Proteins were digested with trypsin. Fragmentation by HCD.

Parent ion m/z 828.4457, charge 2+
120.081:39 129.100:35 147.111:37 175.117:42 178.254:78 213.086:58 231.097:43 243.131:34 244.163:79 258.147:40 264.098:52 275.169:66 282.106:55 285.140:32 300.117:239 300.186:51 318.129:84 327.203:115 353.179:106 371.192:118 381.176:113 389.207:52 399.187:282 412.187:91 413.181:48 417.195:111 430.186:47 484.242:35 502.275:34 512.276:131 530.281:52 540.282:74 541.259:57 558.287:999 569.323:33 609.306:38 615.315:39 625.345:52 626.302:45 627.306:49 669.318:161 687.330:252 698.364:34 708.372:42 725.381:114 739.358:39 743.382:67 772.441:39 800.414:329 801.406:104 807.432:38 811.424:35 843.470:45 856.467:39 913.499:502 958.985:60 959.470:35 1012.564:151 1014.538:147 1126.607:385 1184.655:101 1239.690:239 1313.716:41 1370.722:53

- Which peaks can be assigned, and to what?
  y1 +K	147.111
y2 +Q	275.169
y5 +PGE	558.287
y6 +E	687.330
y7 +I	800.414
y8 +I	913.499
y9 +V	1012.564
y10 +N	1126.607
y11 +I	1239.690
b2 +ET	231.097
b3 +S	318.129
b4 +V	417.195
b5 +I	530.281
b7 +NV	743.382
b8 +I	856.467
y1-H2O	129.100
y2-NH3	258.147
y5-H2O	540.282
y5-NH3	541.259
y6-H2O	669.318
b2-H2O	213.086
b3-H2O	300.117
b4-H2O	399.187
b5-H2O	512.276
b7-H2O	725.381
IE internal	243.131
VIN internal	327.203

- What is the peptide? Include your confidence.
  1. ETSVINVIIEPGEQK: almost certain, 99%

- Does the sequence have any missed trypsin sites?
  The peptide contains none.

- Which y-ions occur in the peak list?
  y1, y2, y5, y6, y7, y8, y9, y10 and y11.